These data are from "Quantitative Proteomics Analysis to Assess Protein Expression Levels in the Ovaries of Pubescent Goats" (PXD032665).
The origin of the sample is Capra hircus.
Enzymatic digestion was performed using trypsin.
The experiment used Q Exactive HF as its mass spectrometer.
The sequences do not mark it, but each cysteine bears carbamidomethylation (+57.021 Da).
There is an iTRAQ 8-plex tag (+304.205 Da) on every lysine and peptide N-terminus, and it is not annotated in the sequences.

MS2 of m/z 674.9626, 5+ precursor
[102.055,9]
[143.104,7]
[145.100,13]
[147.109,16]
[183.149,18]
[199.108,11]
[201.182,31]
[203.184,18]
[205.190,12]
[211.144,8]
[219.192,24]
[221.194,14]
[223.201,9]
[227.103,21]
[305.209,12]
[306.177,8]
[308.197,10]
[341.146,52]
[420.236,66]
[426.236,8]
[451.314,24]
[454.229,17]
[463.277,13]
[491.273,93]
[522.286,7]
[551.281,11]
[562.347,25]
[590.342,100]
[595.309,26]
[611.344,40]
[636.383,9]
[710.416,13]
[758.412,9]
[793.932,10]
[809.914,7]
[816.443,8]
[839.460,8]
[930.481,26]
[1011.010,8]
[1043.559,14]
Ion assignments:
ion	m/z
y1	451.314
y2	611.344
y2^2	306.177
y3	710.416
y4	839.460
y5^2	636.383
y7^2	758.412
y8^2	793.932
y12^2	1011.010
b1	420.236
b2	491.273
b3	590.342
b5	816.443
b6	930.481
b7	1043.559
a2	463.277
a3	562.347
internal LP-CO	183.149
internal PE-CO	199.108
internal LP	211.144
internal PE	227.103
internal LPP	308.197
internal PEN	341.146
internal PENL	454.229
internal PENLP	551.281
internal PPLTAD	595.309
immonium E	102.055
cleaved tag	305.209
Candidate sequences:
1. DAVPENLPPLTADFAEDKEVCK	almost certain
Precursor error: -3.8 ppm; Intensity explained: 80%; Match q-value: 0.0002; Observed mass: 3369.777 Da